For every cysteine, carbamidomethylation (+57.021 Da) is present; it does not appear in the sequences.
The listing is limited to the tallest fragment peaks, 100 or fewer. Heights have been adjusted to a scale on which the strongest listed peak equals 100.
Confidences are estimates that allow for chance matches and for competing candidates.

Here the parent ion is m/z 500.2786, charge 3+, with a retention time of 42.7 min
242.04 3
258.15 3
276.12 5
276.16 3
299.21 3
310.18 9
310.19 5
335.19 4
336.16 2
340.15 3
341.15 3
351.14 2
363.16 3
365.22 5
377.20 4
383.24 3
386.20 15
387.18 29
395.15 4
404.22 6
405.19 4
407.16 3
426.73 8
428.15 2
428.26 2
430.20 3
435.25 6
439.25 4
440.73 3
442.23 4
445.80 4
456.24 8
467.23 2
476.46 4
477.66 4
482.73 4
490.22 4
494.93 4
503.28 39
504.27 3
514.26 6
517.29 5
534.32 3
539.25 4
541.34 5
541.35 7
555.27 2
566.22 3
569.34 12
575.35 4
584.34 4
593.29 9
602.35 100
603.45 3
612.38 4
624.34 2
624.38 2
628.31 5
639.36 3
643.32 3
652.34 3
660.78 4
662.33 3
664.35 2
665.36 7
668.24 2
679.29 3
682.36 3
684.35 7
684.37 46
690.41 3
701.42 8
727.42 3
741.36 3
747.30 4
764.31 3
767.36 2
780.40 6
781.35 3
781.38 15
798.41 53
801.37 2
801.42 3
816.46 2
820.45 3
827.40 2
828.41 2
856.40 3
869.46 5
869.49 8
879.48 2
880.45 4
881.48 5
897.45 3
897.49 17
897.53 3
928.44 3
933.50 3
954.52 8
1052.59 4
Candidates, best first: {"GIRLEDNVVVQEK": "near certain"}
PTMs: none
Theoretical neutral mass: 1497.8151 Da
Precursor error: -0.8 ppm
Backbone bonds with an ion: 7 of 12
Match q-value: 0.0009
Precursor neutral mass: 1497.814 Da
Stretches of unproven order: G1-E5, E12-K13
Interpreted peaks: 276.16 [y2 +EK], 404.22 [y3 +Q], 503.28 [y4 +V], 602.35 [y5 +V], 701.42 [y6 +V], 569.34 [b5], 684.37 [b6 +D], 798.41 [b7 +N], 897.49 [b8 +V], 258.15 [y2-H2O], 386.20 [y3-H2O], 387.18 [y3-NH3], 584.34 [y5-H2O], 310.19 [b3-NH3], 780.40 [b7-H2O], 781.38 [b7-NH3], 879.48 [b8-H2O], 880.45 [b8-NH3], 440.73 [b8-NH3 2+], 299.21 [a3], 541.35 [a5], 514.26 [internal RLED]

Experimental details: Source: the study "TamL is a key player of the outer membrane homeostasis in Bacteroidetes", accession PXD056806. This one is from Flavobacterium johnsoniae. The sample: medium: CYE medium. Cleaved with trypsin. MS used: timsTOF Pro.